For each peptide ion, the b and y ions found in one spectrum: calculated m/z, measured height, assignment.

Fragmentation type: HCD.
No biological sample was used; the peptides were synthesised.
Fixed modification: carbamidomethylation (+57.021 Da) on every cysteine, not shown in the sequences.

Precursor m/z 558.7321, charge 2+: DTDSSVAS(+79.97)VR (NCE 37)
[175.119] 770 y1, [217.082] 1000 b2
[274.187] 580 y2, [332.109] 300 b3
[419.141] 90 b4, [441.186] 80 y3
[512.223] 130 y4, [611.291] 130 y5
[698.323] 180 y6, [900.382] 120 y8

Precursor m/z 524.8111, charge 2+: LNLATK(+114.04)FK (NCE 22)
[147.113] 70 y1, [228.134] 1000 b2
[294.181] 120 y2, [341.218] 400 b3
[411.248] 110 y6 2+, [412.255] 160 b4
[468.269] 160 y7 2+, [513.303] 30 b5
[536.319] 160 y3, [637.367] 670 y4
[708.404] 950 y5, [755.441] 60 b6
[821.488] 960 y6, [902.509] 50 b7
[935.531] 210 y7

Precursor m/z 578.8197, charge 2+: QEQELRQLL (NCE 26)
[132.102] 370 y1, [245.186] 260 y2
[258.108] 530 b2, [373.245] 60 y3
[386.167] 100 b3, [392.701] 110 b6 2+
[450.269] 80 y7 2+, [456.730] 420 b7 2+
[513.272] 390 b8 2+, [515.210] 50 b4
[529.346] 670 y4, [628.294] 30 b5
[642.430] 630 y5, [771.472] 710 y6
[784.395] 150 b6, [899.531] 1000 y7
[912.453] 200 b7, [1025.537] 80 b8
[1028.573] 200 y8

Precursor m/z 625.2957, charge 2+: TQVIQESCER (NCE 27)
[175.119] 80 y1, [230.114] 1000 b2
[329.182] 620 b3, [404.666] 40 y6 2+
[442.266] 80 b4, [464.192] 40 y3
[551.224] 180 y4, [574.772] 40 y9 2+
[680.267] 270 y5, [808.325] 680 y6
[921.409] 810 y7, [1020.478] 780 y8

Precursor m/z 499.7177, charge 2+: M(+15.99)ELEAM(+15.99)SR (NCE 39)
[175.119] 276 y1, [262.151] 362 y2
[277.085] 552 b2, [361.679] 34 y6 2+
[390.169] 328 b3, [409.186] 224 y3
[426.200] 52 y7 2+, [480.223] 707 y4
[609.266] 1000 y5, [722.350] 586 y6
[851.393] 121 y7

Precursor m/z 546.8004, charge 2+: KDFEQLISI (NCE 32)
[132.102] 460 y1, [219.134] 1000 y2
[244.129] 70 b2, [324.653] 40 b5 2+
[332.218] 30 y3, [391.198] 60 b3
[481.253] 30 b8 2+, [520.240] 100 b4
[648.299] 360 b5, [761.383] 730 b6
[874.467] 310 b7, [961.499] 80 b8

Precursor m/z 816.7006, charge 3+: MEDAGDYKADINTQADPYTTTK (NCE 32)
[147.113] 50 y1, [248.160] 90 y2
[261.090] 340 b2, [349.208] 130 y3
[355.690] 60 y6 2+, [376.117] 320 b3
[447.154] 40 b4, [450.256] 170 y4
[504.176] 10 b5, [548.716] 30 b10 2+
[613.319] 90 y5, [619.203] 40 b6
[662.280] 10 b12 2+, [710.372] 1000 y6
[712.804] 40 b13 2+, [782.266] 30 b7
[825.399] 240 y7, [833.918] 20 y15 2+
[896.436] 340 y8, [910.361] 10 b8
[915.449] 40 y16 2+, [972.963] 20 y17 2+
[981.398] 30 b9, [1001.474] 30 y18 2+
[1024.495] 100 y9, [1036.992] 30 y19 2+
[1094.506] 60 y20 2+, [1096.425] 100 b10
[1125.542] 100 y10, [1159.027] 10 y21 2+
[1209.509] 50 b11, [1239.585] 80 y11
[1323.552] 30 b12, [1352.669] 20 y12
[1467.696] 30 y13, [1538.733] 50 y14

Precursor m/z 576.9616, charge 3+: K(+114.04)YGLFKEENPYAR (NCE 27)
[175.119] 10 y1, [246.156] 10 y2
[253.640] 50 y4 2+, [310.661] 10 y5 2+
[406.208] 60 b2, [409.219] 20 y3
[463.230] 10 b3, [490.764] 20 b7 2+
[503.751] 60 y8 2+, [506.272] 230 y4
[555.285] 60 b8 2+, [576.314] 50 b4
[577.285] 1000 y9 2+, [612.306] 50 b9 2+
[620.315] 100 y5, [633.828] 30 y10 2+
[662.338] 520 y11 2+, [723.382] 50 b5
[743.870] 190 y12 2+, [749.358] 80 y6
[878.400] 80 y7, [1006.495] 20 y8
[1109.563] 10 b8, [1223.605] 10 b9

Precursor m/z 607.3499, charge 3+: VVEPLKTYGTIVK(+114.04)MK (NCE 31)
[147.113] 120 y1, [199.144] 610 b2
[278.153] 160 y2, [310.183] 40 y4 2+
[328.187] 130 b3, [520.291] 380 y3
[619.360] 510 y4, [641.863] 260 y10 2+
[698.405] 100 y11 2+, [732.444] 140 y5
[746.931] 1000 y12 2+, [811.453] 570 y13 2+
[833.491] 70 y6, [860.987] 150 y14 2+
[890.513] 230 y7, [1053.576] 220 y8
[1088.599] 60 b10, [1154.624] 290 y9
[1282.719] 50 y10

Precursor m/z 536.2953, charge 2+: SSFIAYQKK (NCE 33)
[147.113] 310 y1, [175.071] 140 b2
[275.208] 230 y2, [322.140] 160 b3
[375.729] 50 y6 2+, [403.266] 120 y3
[435.224] 20 b4, [449.263] 170 y7 2+
[492.779] 50 y8 2+, [566.330] 290 y4
[637.367] 1000 y5, [750.451] 530 y6
[897.519] 250 y7, [984.551] 20 y8

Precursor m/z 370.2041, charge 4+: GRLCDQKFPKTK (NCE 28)
[147.113] 160 y1, [214.130] 490 b2
[237.158] 120 y4 2+, [244.126] 30 b4 2+
[248.160] 370 y2, [292.848] 120 y7 3+
[301.639] 20 b5 2+, [310.692] 80 y5 2+
[327.214] 400 b3, [374.739] 110 y6 2+
[376.255] 170 y3, [384.534] 30 y9 3+
[438.769] 70 y7 2+, [444.568] 30 b11 3+
[473.308] 610 y4, [487.245] 220 b4
[496.282] 110 y8 2+, [503.250] 180 b8 2+
[551.777] 50 b9 2+, [576.298] 70 y9 2+
[602.271] 1000 b5, [615.824] 20 b10 2+
[620.377] 220 y5, [730.330] 200 b6
[748.472] 70 y6, [858.425] 40 b7
[1005.493] 30 b8